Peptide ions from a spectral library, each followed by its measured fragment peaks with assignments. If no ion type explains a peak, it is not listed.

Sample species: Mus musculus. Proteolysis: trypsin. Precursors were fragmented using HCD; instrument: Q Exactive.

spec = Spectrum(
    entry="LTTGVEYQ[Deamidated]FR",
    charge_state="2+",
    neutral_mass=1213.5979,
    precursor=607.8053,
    ms2={84.045: (112, "E-H2O immonium"), 86.097: (1000, "L/I immonium"), 102.055: (61, "E immonium"), 120.081: (167, "F immonium"), 129.102: (224, "GV-CO internal"), 136.075: (145, "Y immonium"), 141.065: (95, "TG-H2O internal"), 157.097: (54, "GV internal"), 158.092: (46, "y1-NH3"), 159.076: (103, "TG internal"), 175.107: (42, "TT-CO internal"), 175.118: (179, "y1"), 185.091: (76, "TT-H2O internal"), 187.143: (427, "a2"), 197.128: (219, "b2-H2O"), 201.122: (78, "VE-CO internal"), 203.102: (41, "TT internal"), 215.138: (202, "b2"), 229.118: (42, "VE internal"), 240.134: (52, "TGV-H2O internal"), 258.144: (68, "TGV internal"), 298.175: (51, "b3-H2O"), 305.160: (49, "y2-NH3"), 322.186: (319, "y2"), 355.196: (40, "b4-H2O"), 451.229: (69, "y3"), 491.734: (47, "y8-H2O^2"), 614.292: (333, "y4"), 725.320: (57, "y5-H2O"), 743.334: (560, "y5"), 842.402: (160, "y6"), 899.423: (489, "y7"), 1000.471: (656, "y8"), 1101.519: (135, "y9")}
)
How sure: 99%

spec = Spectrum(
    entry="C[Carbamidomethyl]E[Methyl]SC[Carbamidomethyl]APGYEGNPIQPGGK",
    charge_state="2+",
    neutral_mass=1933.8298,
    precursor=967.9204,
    ms2={147.112: (40, "y1"), 155.081: (35, "PG internal"), 204.134: (94, "y2"), 243.144: (36, "y3-H2O"), 248.069: (40, "SC[Carbamidomethyl] internal"), 261.155: (123, "y3"), 276.100: (119, "a2"), 304.095: (191, "b2"), 319.106: (42, "SC[Carbamidomethyl]A internal"), 339.201: (60, "PIQ internal"), 358.207: (1000, "y4"), 373.116: (71, "b3-H2O"), 391.127: (205, "b3"), 447.186: (85, "PGYE internal"), 469.239: (137, "y5-NH3"), 486.266: (84, "y5"), 533.144: (44, "b4-H2O"), 594.196: (49, "a5"), 618.250: (205, "PGYEGN internal"), 622.192: (35, "b5"), 679.373: (42, "y7-NH3"), 696.403: (325, "y7"), 867.460: (108, "y9"), 996.507: (54, "y10"), 1216.591: (104, "y12"), 1296.614: (52, "y13-NH3"), 1313.646: (702, "y13"), 1384.686: (65, "y14"), 1631.733: (46, "y16")}
)
How sure: 90%